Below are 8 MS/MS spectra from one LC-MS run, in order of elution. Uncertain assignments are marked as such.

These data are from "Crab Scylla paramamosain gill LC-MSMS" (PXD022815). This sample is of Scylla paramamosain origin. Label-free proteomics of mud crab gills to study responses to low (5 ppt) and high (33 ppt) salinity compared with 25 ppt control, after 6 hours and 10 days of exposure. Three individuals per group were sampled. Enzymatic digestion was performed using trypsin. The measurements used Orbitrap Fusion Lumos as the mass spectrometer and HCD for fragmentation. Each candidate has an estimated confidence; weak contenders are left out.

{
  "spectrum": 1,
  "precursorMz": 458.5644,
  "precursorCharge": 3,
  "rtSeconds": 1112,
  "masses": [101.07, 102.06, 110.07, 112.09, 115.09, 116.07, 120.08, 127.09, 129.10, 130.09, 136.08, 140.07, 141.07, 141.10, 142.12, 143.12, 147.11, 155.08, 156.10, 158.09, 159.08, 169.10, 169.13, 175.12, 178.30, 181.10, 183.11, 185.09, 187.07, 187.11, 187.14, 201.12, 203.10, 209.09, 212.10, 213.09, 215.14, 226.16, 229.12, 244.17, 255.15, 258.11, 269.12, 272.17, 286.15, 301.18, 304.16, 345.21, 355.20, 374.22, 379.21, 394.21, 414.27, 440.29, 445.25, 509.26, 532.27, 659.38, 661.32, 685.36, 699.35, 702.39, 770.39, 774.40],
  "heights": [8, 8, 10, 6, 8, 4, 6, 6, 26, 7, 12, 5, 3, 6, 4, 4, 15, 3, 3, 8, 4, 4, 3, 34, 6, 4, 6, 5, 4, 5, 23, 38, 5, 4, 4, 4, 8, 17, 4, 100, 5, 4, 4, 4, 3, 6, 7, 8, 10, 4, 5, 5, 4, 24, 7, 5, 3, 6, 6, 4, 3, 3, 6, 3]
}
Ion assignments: y1 +R at 175.12, y3 +AQ at 374.22, y4 +A at 445.25, y5²⁺ +R at 301.18, y7²⁺ +AD at 394.21, y9²⁺ +TE at 509.26, b2 +DL at 229.12, y1-NH3 at 158.09, y2-NH3 at 286.15, y6-NH3 at 699.35, y7-NH3 at 770.39, a2 at 201.12, Imm-Q at 101.07, Imm-E at 102.06, Imm-R-NH3 at 112.09
Best candidate: DLQTEADRAAQR
Confidence: 95%
Other candidates: none close

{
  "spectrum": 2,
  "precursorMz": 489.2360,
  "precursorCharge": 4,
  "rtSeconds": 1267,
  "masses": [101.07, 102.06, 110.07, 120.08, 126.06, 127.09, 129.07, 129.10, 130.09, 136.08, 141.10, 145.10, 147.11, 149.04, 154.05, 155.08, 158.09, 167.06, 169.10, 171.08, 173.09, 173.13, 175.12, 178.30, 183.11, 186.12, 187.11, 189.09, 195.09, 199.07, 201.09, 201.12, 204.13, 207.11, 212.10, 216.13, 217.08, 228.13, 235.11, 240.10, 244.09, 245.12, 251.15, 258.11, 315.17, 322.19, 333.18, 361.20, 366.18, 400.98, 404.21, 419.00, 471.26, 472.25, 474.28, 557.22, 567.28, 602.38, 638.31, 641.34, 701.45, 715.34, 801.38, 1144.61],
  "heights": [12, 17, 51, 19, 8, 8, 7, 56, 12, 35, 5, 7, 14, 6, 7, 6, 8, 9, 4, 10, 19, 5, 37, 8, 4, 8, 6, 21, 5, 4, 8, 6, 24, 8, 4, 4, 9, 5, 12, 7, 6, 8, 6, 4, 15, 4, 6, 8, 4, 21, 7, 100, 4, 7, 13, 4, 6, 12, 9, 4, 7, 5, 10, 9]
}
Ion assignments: y1 +K at 147.11, y2 +G at 204.13, y3 +E at 333.18, y4 +A at 404.21, y5 +Y at 567.28, y6 +A at 638.31, y7 +Y at 801.38, b2 +IS at 201.12, y1-H2O at 129.10, y1-NH3 at 130.09, y2-H2O at 186.12, y2-NH3 at 187.11, y3-H2O at 315.17, b2-H2O at 183.11, a2 at 173.13, int AEG-H2O at 240.10, int AEG at 258.11, int DLH at 366.18, Imm-Q at 101.07, Imm-E at 102.06, Imm-H at 110.07, Imm-Y at 136.08
Best candidate: ISEQDSKDLHYAYAEGK
Confidence: 99%
Other candidates: none close

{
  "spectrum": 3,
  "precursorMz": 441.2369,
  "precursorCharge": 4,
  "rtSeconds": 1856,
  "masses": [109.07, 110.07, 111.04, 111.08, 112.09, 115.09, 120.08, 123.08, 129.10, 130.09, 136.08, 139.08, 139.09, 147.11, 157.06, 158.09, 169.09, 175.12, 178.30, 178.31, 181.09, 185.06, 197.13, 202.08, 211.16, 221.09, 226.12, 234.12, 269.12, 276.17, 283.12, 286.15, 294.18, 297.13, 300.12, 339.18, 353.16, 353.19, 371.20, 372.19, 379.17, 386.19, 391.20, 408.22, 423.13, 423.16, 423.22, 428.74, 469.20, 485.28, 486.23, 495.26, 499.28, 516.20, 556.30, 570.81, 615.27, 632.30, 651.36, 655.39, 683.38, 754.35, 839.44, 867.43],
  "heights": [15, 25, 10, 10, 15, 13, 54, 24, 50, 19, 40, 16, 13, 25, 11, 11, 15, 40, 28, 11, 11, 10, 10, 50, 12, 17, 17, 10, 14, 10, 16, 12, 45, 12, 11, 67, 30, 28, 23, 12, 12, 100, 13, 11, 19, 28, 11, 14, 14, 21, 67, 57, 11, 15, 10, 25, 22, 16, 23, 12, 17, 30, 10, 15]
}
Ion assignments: y1 +K at 147.11, y2 +F at 294.18, y3 +N at 408.22, y4 +S at 495.26, b3 +RVD at 371.20, b4 +D at 486.23, b5 +E at 615.27, b6²⁺ +R at 386.19, b8²⁺ +II at 499.28, b9²⁺ +N at 556.30, y1-H2O at 129.10, y1-NH3 at 130.09, y2-H2O at 276.17, y3-NH3 at 391.20, b2-NH3²⁺ at 120.08, b3-H2O at 353.19, b4-NH3 at 469.20, b6-NH3 at 754.35, b7-NH3 at 867.43, int DDER at 516.20, Imm-R-NH3 at 112.09
Best candidate: RVDDERIINGVSNFK
Confidence: 99%
Other candidates: none close

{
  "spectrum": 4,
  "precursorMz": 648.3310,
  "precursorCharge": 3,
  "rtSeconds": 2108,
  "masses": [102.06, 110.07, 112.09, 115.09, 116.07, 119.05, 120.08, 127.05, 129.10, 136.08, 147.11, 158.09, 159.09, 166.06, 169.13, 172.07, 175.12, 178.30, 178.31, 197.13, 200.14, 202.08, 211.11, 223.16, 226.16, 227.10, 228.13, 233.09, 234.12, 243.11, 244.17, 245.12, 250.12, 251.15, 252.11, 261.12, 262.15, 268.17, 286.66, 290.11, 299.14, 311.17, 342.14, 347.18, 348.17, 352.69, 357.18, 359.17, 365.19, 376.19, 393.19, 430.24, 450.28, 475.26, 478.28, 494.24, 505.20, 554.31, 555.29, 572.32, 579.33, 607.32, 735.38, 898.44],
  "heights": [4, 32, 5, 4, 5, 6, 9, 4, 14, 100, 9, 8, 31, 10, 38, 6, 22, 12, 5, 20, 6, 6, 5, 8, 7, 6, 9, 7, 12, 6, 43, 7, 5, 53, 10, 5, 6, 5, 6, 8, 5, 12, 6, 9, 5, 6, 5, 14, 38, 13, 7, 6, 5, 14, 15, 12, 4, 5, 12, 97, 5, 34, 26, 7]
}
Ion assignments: y1 +R at 175.12, y2 +S at 262.15, y3 +N at 376.19, y4 +V at 475.26, y5 +P at 572.32, y5²⁺ at 286.66, y6 +Y at 735.38, y7 +Y at 898.44, b2 +LH at 251.15, b3 +N at 365.19, b4 +L at 478.28, b5 +E at 607.32, b6²⁺ +P at 352.69, y1-NH3 at 158.09, y2-NH3 at 245.12, y3-NH3 at 359.17, y5-H2O at 554.31, y5-NH3 at 555.29, b3-H2O at 347.18, b3-NH3 at 348.17, a2 at 223.16, a4 at 450.28, a5 at 579.33, int PV-CO at 169.13, int GN at 172.07, int PV at 197.13, int NL-CO at 200.14, int NS at 202.08, int EP at 227.10, int NL at 228.13, int AGN at 243.11, int HN at 252.11, int YP at 261.12, int PVA at 268.17, int PVN at 311.17, int NLE at 357.18, int HNLE at 494.24, Imm-E at 102.06, Imm-H at 110.07, Imm-R-NH3 at 112.09, Imm-Y at 136.08
Best candidate: LHNLEPVAGNYYPVNSR
Confidence: 99%
Other candidates: none close

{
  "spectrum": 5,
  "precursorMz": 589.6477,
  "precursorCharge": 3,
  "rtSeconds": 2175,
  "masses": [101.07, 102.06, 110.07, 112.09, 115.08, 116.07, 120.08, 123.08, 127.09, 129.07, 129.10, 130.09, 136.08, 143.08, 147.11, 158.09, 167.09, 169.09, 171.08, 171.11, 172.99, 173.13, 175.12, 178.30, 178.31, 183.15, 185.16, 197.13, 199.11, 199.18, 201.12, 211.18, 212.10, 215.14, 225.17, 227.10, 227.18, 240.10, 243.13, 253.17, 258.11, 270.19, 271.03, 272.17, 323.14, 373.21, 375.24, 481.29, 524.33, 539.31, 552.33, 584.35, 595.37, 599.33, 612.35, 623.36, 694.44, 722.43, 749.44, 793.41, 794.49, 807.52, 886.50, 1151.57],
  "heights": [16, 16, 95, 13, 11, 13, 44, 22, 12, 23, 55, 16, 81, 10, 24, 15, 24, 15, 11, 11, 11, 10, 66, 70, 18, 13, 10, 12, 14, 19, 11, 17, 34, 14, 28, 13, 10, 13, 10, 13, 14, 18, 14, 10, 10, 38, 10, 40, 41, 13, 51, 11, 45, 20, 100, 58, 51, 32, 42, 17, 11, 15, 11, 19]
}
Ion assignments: y1 +K at 147.11, y3 +PE at 373.21, b2 +LR at 270.19, b5 +DLN at 612.35, y1-H2O at 129.10, y1-NH3 at 130.09, b2-NH3 at 253.17, b2-NH3²⁺ at 127.09, a5 at 584.35, Imm-E at 102.06, Imm-R-NH3 at 112.09
Best candidate: LRDLNPLVGTAEDPEK
Confidence: 90%
Other candidates: none close

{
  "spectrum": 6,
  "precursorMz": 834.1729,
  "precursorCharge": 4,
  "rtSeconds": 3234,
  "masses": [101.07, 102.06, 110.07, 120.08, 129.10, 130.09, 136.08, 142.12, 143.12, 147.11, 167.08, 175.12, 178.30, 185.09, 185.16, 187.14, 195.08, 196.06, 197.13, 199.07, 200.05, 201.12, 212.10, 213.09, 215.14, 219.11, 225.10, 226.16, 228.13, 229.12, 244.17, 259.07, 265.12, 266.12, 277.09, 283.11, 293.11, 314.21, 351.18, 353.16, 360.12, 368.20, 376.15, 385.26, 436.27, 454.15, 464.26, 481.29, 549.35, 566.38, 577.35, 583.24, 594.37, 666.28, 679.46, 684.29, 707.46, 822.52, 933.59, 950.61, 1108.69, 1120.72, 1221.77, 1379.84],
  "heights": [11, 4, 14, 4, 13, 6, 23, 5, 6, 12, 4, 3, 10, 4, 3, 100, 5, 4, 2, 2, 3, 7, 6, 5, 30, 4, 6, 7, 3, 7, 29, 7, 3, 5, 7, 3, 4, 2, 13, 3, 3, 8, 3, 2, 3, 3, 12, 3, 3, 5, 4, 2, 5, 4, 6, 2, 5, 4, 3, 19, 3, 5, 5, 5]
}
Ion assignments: y1 +K at 147.11, y2 +P at 244.17, y8 at 950.61, y10 +GI at 1120.72, y11 +T at 1221.77, y13 +SA at 1379.84, b2 +TL at 215.14, b3 +V at 314.21, y1-H2O at 129.10, y1-NH3 at 130.09, y2-H2O at 226.16, y8-NH3 at 933.59, b2-H2O at 197.13, a2 at 187.14, int VE-CO at 201.12, int PN at 212.10, int SH at 225.10, int VE at 229.12, int EM[Oxidation]-H2O at 259.07, int YE-CO at 265.12, int HQ at 266.12, int EM[Oxidation] at 277.09, int YE at 293.11, int SHQ at 353.16, int PNR at 368.20, int VEM[Oxidation] at 376.15, int IPNR at 481.29, int PNRLL at 594.37, int PNRLLL at 707.46, Imm-Q at 101.07, Imm-E at 102.06, Imm-H at 110.07, Imm-Y at 136.08
Best candidate: TLVEM[Oxidation]TESHQTLEM[Oxidation]YESATGIPNRLLLPK
Confidence: 90%
Other candidates: none close

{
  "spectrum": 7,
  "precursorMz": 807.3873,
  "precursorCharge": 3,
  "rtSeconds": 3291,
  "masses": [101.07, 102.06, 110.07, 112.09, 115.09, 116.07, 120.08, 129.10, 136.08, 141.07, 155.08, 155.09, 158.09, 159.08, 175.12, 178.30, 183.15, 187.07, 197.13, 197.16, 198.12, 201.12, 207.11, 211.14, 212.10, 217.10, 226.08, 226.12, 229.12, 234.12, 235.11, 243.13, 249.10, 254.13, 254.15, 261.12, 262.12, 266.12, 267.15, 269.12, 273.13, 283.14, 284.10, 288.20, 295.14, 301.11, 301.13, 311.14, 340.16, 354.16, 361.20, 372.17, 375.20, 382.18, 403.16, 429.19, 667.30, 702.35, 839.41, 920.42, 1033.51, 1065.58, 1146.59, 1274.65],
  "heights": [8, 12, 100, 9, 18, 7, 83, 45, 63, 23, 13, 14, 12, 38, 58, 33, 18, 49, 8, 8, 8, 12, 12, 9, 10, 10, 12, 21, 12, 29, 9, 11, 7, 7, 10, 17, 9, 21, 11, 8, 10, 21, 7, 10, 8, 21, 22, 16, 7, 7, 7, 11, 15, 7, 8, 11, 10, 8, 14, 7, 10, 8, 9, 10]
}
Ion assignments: y1 +R at 175.12, y3 +AE at 375.20, y5 +YE at 667.30, b2 +GE at 187.07, b3 +N at 301.11, y1-NH3 at 158.09, y7-NH3 at 920.42, y8-NH3 at 1033.51, y9-NH3 at 1146.59, y10-NH3 at 1274.65, a2 at 159.08, int YA-CO at 207.11, int NF-CO at 234.12, int YA at 235.11, int NF at 262.12, int HQ at 266.12, int FF-CO at 267.15, int YH-CO at 273.13, int FY-CO at 283.14, int FF at 295.14, int YH at 301.13, int FY at 311.14, int AYH at 372.17, int FYA at 382.18, int YHQ at 429.19, Imm-Q at 101.07, Imm-E at 102.06, Imm-H at 110.07, Imm-R-NH3 at 112.09, Imm-F at 120.08, Imm-Y at 136.08
Best candidate: GENFFYAYHQLLNRYEAER
Confidence: 90%
Other candidates: none close

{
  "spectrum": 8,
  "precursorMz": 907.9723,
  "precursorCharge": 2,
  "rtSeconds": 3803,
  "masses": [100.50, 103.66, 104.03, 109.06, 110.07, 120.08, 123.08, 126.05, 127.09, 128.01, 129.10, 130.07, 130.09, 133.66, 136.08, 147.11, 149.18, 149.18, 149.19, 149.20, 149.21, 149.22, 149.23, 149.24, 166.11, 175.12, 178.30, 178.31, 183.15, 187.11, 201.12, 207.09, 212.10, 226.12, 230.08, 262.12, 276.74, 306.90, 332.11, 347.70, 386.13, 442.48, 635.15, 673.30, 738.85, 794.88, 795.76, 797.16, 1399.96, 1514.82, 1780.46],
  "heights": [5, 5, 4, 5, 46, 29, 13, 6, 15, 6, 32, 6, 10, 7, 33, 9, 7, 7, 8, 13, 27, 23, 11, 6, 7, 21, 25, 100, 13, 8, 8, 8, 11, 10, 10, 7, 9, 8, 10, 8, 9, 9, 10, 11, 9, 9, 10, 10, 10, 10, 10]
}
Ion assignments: -
Best candidate: no peptide assigned